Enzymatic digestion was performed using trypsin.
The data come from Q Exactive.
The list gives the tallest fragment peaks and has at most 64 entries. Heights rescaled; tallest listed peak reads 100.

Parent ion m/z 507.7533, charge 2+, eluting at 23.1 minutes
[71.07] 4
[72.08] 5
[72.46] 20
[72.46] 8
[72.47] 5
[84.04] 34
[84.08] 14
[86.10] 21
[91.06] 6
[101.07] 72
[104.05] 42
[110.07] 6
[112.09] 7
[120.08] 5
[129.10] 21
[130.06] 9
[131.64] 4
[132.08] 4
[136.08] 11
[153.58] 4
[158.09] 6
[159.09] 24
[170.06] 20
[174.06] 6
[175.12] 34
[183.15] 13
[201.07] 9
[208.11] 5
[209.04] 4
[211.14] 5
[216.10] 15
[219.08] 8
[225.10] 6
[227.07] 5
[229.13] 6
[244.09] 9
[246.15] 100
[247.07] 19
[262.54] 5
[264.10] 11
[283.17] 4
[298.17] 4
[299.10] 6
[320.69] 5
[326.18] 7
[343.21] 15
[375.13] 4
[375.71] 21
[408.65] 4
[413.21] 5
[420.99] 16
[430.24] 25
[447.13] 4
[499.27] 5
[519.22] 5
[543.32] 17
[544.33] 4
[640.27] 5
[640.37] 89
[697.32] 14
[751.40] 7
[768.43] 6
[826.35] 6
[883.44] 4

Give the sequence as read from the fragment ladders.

The neutral mass calculated from the precursor m/z 507.7533 and charge 2+ is 1013.492 Da.

y ions in order from the C-terminus, measured from water plus a proton (19.018):
y1 175.12: +156.10 = R
y2 246.15: +71.03 = A
y3 343.21: +97.06 = P
y4 430.24: +87.03 = S
y5 543.32: +113.08 = L/I
y6 640.37: +97.05 = P
y7 768.43: +128.06 = Q
The whole peptide (MH+) lies 246.07 above the last y ion, matching maybe D + M; order not shown

In the b series, reading runs from the N-terminus and begins at a proton (1.007):
b2 247.07: +246.06 = maybe D + M; order not shown
b3 375.13: +128.06 = Q

These steps get as far as [246.06]QPLSPAR, leaving the gaps open. Mass does not tell L from I, so L stands for either.

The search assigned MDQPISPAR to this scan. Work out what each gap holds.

246.06: MD, 246.067 by calculation
Peptide mass: 1013.496 Da (calculated).

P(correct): 0.99
Fragment annotation: 84.04 Q-NH3 immonium | 86.10 L/I immonium | 101.07 Q immonium | 104.05 M immonium | 112.09 R-NH3 immonium | 158.09 y1-NH3 | 175.12 y1 | 183.15 internal PI-CO | 211.14 internal PI | 219.08 a2 | 229.13 y2-NH3 | 244.09 internal DQ | 246.15 y2 | 247.07 b2 | 298.17 internal PIS | 320.69 y6^2 | 326.18 y3-NH3 | 343.21 y3 | 375.13 b3 | 375.71 y7-H2O^2 | 413.21 y4-NH3 | 430.24 y4 | 543.32 y5 | 640.37 y6 | 768.43 y7